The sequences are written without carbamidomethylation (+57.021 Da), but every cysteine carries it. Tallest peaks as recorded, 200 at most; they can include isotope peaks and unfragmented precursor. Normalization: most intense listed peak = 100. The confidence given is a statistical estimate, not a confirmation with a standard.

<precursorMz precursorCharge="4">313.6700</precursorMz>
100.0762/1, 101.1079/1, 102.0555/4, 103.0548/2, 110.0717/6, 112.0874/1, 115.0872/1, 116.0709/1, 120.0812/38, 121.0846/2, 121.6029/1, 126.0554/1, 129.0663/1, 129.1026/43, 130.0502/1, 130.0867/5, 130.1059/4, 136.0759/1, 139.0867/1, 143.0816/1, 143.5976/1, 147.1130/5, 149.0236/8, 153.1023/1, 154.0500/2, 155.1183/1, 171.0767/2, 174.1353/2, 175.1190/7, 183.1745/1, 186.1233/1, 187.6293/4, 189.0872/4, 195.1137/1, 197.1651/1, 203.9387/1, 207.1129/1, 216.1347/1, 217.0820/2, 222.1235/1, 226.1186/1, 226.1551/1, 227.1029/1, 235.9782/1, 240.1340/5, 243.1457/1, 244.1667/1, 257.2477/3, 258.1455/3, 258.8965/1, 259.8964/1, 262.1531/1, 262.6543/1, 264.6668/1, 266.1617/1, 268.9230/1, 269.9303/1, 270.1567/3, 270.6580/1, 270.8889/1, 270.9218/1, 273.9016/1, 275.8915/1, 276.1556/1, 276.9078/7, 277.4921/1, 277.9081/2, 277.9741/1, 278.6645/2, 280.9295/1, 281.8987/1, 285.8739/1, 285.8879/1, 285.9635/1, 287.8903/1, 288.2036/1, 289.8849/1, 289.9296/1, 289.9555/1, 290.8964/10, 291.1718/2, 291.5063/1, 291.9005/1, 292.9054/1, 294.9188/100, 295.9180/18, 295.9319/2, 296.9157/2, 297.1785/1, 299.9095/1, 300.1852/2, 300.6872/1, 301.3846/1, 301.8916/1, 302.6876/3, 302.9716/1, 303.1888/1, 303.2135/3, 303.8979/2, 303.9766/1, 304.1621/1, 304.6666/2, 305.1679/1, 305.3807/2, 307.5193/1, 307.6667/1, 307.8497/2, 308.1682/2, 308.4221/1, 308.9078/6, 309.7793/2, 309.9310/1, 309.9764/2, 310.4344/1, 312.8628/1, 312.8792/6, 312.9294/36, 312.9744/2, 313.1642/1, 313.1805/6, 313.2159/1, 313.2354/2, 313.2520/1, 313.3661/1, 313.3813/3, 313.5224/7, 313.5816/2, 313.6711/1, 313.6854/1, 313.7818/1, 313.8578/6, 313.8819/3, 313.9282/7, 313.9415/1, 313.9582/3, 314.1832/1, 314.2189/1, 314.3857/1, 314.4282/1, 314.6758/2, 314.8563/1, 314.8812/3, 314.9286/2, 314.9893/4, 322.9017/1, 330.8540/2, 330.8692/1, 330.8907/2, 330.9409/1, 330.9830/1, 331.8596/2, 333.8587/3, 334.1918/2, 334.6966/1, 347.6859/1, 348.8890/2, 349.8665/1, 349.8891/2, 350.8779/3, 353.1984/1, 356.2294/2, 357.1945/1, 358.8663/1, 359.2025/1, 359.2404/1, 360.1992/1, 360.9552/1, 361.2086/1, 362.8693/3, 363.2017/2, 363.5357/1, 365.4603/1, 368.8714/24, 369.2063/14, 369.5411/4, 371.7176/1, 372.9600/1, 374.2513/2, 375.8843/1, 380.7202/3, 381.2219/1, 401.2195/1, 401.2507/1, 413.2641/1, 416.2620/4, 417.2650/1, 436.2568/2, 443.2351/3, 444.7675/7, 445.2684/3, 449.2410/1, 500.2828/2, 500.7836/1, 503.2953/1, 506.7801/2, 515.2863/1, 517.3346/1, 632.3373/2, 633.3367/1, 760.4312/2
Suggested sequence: FSEKKEEAKR (confidence 90%)
Modifications: none
Monoisotopic mass: 1250.6619 Da
Intensity explained: 23%
Bond coverage: 8 of 9
Protein: Unconventional prefoldin RPB5 interactor 1 (URI1, O94763)
Order taken from the database: S2-E3
Peak annotations: 175.1190 (y1) | 303.2135 (y2) | 374.2513 (y3) | 187.6293 (y3 2+) | 503.2953 (y4) | 632.3373 (y5) | 760.4312 (y6) | 380.7202 (y6 2+) | 444.7675 (y7 2+) | 368.8714 (y9 3+) | 276.9078 (y9 4+) | 143.5976 (y2-NH3 2+) | 243.1457 (y4-H2O 2+) | 307.6667 (y5-H2O 2+) | 371.7176 (y6-H2O 2+) | 436.2568 (y7-NH3 2+) | 500.2828 (y8-H2O 2+) | 207.1129 (a2) | 313.6711 (prec 4+) | 515.2863 (int(EKKE)) | 101.1079 (imm(K)) | 102.0555 (imm(E)) | 112.0874 (imm(R-NH3)) | 120.0812 (imm(F)) | 121.0846 (imm(F) 13C) | 369.2063 (y9 3+ 13C) | 369.5411 (y9 3+ 13C2) | 381.2219 (y6 2+ 13C) | 445.2684 (y7 2+ 13C) | 500.7836 (y8-H2O 2+ 13C) | 633.3367 (y5 13C)

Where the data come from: The sample was sourced from Homo sapiens. Experimental condition: strain: K562; material: cytoplasmic fraction; extract: total protein; method: nanoLC-MS/MS Q Exactive Plus, data-dependent. Proteolysis was carried out with trypsin. Ions fragmented via HCD.